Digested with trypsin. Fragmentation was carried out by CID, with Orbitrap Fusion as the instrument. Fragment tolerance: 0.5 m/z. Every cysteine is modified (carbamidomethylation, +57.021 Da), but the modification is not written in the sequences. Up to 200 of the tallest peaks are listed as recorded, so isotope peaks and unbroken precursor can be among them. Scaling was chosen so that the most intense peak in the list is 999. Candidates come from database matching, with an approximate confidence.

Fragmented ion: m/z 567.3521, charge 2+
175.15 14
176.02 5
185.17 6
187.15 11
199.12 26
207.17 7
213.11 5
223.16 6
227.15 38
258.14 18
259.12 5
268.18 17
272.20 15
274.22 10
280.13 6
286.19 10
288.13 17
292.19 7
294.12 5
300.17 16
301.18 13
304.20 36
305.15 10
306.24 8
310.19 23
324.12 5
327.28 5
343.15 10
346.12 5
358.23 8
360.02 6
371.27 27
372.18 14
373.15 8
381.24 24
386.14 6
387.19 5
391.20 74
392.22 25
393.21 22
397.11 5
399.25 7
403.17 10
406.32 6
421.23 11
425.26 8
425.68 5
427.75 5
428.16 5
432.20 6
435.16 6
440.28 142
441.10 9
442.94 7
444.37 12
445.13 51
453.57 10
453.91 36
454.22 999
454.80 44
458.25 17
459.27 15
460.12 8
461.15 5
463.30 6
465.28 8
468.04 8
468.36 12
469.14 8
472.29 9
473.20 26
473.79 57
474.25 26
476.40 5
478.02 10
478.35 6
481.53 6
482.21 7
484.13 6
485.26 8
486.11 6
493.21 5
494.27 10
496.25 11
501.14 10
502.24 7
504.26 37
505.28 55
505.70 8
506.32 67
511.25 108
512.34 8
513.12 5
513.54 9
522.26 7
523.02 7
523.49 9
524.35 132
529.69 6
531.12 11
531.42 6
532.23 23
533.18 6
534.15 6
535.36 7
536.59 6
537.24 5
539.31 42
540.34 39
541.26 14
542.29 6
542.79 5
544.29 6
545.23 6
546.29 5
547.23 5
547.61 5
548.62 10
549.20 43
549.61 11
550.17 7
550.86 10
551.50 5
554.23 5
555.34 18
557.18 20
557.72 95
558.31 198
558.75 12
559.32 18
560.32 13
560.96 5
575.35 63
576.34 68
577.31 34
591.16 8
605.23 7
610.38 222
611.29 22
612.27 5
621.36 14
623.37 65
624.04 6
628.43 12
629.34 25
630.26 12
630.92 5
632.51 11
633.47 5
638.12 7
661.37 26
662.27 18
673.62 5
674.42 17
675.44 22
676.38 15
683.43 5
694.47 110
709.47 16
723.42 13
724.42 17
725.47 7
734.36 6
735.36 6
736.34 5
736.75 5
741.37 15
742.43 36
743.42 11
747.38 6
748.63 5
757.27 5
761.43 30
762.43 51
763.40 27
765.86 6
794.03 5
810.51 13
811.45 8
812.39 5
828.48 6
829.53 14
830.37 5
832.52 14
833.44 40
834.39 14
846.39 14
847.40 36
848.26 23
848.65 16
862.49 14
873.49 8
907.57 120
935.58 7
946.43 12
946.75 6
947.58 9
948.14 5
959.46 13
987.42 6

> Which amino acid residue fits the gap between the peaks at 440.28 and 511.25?
The residue mass of alanine (A) is 71.04, which matches the gap of 70.97.

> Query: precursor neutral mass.
1132.690 Da. Working: subtract the proton mass 1.00728 from the m/z, then multiply by 2.

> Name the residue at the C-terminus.
It is arginine (R).

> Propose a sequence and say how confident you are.
LLPTVVAPAPR
Est. probability: 99%

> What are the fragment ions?
440.28 y4; 511.25 y5; 610.38 y6; 907.57 y9; 454.22 y9++; 227.15 b2; 524.35 b5; 623.37 b6; 694.47 b7; 506.32 b5-H2O; 199.12 a2; 558.31 p-H2O++; 441.10 y4 13C; 512.34 y5 13C; 611.29 y6 13C

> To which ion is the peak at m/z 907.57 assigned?
It is y9 at m/z 907.57: the last 9 residues (PTVVAPAPR), charge 1+.

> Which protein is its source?
J domain-containing protein (AB1Y20_010613, A0AB34IRW8), residues 349 to 359.

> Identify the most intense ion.
m/z 454.22 represents y9++, namely the last 9 residues (PTVVAPAPR), charge 2+.

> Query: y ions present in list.
y4, y5, y6 and y9.